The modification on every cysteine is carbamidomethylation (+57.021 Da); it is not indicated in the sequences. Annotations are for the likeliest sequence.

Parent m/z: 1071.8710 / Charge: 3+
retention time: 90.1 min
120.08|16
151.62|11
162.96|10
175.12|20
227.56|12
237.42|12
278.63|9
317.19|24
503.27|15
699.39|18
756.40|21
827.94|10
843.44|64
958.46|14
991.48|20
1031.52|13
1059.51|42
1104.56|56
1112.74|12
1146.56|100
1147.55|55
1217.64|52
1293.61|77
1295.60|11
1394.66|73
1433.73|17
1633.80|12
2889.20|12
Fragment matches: 175.12 -> y1+ +R, 317.19 -> y3+ +AA, 503.27 -> y4+ +W, 699.39 -> y6+ +PV, 756.40 -> y7+ +G, 843.44 -> y8+ +S, 958.46 -> y9+ +D, 1059.51 -> y10+ +T, 1146.56 -> y11+ +S, 1293.61 -> y12+ +F, 1394.66 -> y13+ +T, 991.48 -> b9+, 1104.56 -> b10+ +L, 1217.64 -> b11+ +I, 1433.73 -> b13+ +TD, 120.08 -> imm. F
First choice: GRPDLYTSTLITDGQSLTFSTDSGPVWAAR selected as M+1
Match probability: 90%
Elemental formula: C141H218N38O48
Matched intensity: 78%
Bonds covered: 15 of 29
Organism: Homo sapiens
Precursor neutral mass: 3212.591 Da (M+1 peak)

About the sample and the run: The analysed material came from Homo sapiens. The sample: material: liver tissue; method: LC-MS/MS, Q Exactive HF. Cleaved with trypsin. The technique used to fragment the peptides was HCD.